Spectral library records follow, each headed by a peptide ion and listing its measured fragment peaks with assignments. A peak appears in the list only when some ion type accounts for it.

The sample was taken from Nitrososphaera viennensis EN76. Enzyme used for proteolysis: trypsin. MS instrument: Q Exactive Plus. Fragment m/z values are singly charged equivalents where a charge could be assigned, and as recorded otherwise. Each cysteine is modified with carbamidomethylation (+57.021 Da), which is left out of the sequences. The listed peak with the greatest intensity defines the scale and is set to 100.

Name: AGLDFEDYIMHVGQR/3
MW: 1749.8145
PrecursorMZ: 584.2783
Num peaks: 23
129.0656 5 b2
136.0754 12 imm Y
143.1177 29 internal-GL-CO
171.1128 8 internal-GL
175.1189 12 y1
201.1237 9 internal-LD-CO
229.1186 18 internal-LD
235.1075 37 internal-DF-CO
242.1489 12 b3
245.0760 7 internal-ED
263.1025 16 internal-DF
286.1385 12 internal-GLD
298.6647 10 y5²⁺
360.1983 34 y3
364.1881 5 y6²⁺
392.1436 7 internal-DFE
459.2682 24 y4
596.3256 44 y5
624.2913 8 y10²⁺
727.3655 100 y6
840.4526 31 y7
1003.5158 6 y8
1118.5369 25 y9
How sure: 0.99